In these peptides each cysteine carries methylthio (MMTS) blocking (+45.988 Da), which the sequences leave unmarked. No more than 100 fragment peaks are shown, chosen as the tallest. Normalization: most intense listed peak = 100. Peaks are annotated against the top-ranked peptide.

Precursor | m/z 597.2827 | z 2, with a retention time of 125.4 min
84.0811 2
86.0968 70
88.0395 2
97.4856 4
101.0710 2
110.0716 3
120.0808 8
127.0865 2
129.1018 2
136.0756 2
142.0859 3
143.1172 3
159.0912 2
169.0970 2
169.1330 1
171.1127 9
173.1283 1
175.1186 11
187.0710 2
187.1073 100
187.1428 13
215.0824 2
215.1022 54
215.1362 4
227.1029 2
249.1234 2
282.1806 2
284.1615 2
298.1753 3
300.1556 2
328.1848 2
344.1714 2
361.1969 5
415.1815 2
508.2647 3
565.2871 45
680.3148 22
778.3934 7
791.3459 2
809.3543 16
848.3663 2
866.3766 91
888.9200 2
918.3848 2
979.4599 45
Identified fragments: 86.0968 = L/I immonium, 88.0395 = a1+, 120.0808 = F immonium, 143.1172 = LG-CO internal, 159.0912 = W immonium, 171.1127 = LG internal, 175.1186 = y1+, 187.0710 = GE internal, 187.1073 = a2+, 215.1022 = b2+, 300.1556 = LGE internal, 328.1848 = b3+, 344.1714 = y2-NH3+, 361.1969 = y2+, 415.1815 = LGED internal, 508.2647 = y3+, 565.2871 = y4+, 680.3148 = y5+, 791.3459 = y6-H2O+, 809.3543 = y6+, 848.3663 = y7-H2O+, 866.3766 = y7+, 979.4599 = y8+
Sequence: DVLGEDGFWR
ID confidence: 99%
Formula: C54H76N14O17
Calculated mass: 1192.5513 Da
Share of listed intensity explained: 88%
Cleavages seen: 8 of 9
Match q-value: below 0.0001
Source protein: High-affinity methionine permease (MUP1, P50276)
Position in protein: 527-536
Precursor neutral mass: 1192.551 Da
Residues the ladder does not order: D1-V2

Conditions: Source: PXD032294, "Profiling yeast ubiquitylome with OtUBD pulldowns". The sample was taken from Saccharomyces cerevisiae. Conditions of this sample: material: whole cell lysate, affinity pulldown eluate; medium: YPD; time: mid-exponential phase. Protein cleavage by trypsin. The peptides were measured on Q Exactive.